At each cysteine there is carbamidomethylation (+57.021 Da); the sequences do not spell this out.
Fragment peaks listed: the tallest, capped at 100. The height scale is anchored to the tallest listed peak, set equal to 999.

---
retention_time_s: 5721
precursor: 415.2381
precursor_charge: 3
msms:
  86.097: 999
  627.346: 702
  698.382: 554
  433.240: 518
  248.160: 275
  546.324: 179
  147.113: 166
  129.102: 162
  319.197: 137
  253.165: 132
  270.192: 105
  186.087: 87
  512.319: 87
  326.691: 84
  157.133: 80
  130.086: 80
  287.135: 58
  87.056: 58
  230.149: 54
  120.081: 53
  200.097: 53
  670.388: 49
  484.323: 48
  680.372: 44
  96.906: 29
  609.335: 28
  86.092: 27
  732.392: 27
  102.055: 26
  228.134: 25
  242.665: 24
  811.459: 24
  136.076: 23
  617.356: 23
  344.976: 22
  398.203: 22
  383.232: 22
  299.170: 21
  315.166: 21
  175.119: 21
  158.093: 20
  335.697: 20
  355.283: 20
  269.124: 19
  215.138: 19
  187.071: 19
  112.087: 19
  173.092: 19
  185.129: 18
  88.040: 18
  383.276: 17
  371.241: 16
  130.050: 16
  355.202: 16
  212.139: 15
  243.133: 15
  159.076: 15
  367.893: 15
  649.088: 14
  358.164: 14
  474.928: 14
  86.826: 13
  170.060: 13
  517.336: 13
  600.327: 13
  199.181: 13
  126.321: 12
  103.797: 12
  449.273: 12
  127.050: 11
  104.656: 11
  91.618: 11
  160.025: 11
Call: LRLEDAINATK
Certainty: 0.45
Other candidates: LRIEDALNATK (confidence 0.45)
Fragment assignments, taking the likeliest candidate: y1+ (147.113); y2+ (248.160); y3+ (319.197); y4+ (433.240); y5+ (546.324); y6+ (617.356); y7+ (732.392); b2+ (270.192); b3+ (383.276); b4+ (512.319); b5+ (627.346); b6+ (698.382); b7+ (811.459); y1-H2O+ (129.102); y1-NH3+ (130.086); y2-H2O+ (230.149); b2-NH3+ (253.165); b5-H2O+ (609.335); b6-H2O+ (680.372); a3+ (355.283); a4+ (484.323); a6+ (670.388); internal-AI-CO (157.133); internal-NA-CO (158.093); internal-DA-CO (159.076); internal-AT (173.092); internal-AI (185.129); internal-NA (186.087); internal-DA (187.071); internal-LE-CO (215.138); internal-IN (228.134); internal-LE (243.133); internal-NAT-H2O (269.124); internal-NAT (287.135); internal-AIN (299.170); L/I immonium (86.097); N immonium (87.056); D immonium (88.040); E immonium (102.055); R-NH3 immonium (112.087)

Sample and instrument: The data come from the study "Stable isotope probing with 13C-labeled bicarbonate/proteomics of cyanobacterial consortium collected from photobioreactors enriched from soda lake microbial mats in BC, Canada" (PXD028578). Cell pellets lysed in SDT buffer with bead beating and heating; FASP tryptic digestion; nanoLC on 50 cm PepMap C18 column, 260 min gradient, Q Exactive Plus Orbitrap; 13C/12C of peptides by Calis-p. The sample: organism: cyanobacterial consortium (Candidatus Phormidium alkaliphilum with heterotrophic bacteria); material: cell pellet; treatment: 13C-bicarbonate (2% 13C); setting: stirred photobioreactor, 16:8 h light:dark. Cleaved with trypsin. The spectra were recorded with HCD fragmentation.